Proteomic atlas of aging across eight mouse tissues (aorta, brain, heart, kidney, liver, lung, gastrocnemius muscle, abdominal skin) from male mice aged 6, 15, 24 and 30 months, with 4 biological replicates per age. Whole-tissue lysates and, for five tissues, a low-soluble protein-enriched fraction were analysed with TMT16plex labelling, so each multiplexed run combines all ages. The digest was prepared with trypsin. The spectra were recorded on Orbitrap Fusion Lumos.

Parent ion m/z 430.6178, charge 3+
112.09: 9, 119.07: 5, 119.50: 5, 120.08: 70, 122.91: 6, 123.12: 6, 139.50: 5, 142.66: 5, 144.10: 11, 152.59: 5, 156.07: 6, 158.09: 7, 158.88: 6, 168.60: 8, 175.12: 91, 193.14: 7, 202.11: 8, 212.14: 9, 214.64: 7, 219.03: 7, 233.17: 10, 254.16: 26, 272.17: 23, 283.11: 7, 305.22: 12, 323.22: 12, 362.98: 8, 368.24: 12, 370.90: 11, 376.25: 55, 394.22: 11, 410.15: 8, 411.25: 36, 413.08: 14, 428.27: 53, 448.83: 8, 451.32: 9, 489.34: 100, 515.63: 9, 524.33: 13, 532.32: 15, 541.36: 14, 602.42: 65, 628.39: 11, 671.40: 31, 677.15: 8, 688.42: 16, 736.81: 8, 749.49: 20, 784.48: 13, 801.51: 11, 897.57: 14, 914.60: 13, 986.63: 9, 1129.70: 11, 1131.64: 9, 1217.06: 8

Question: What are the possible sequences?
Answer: [TMTpro]-ALLFIPRR
Assignment confidence: 99%

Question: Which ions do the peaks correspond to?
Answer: b2 (489.34), y1 (175.12), Imm-F (120.08), b3 (602.42), b1 (376.25), y3 (428.27), y3-NH3 (411.25), y5-NH3 (671.40), internal-PR (254.16), b4 (749.49), y5 (688.42), y7-NH3 (897.57), y4 (541.36), y4-NH3 (524.33), y7 (914.60), y6-NH3 (784.48), intact tag (305.22), y6 (801.51), Imm-R-NH3 (112.09), y1-NH3 (158.09), y3++ (214.64)

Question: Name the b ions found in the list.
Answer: b1, b2, b3 and b4.

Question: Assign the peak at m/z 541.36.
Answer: m/z: 541.36 | Ion: y4 | Description: the last 4 residues (IPRR), charge 1+

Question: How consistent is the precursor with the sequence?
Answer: Calculated m/z 430.6174 implies an error of +0.9 ppm.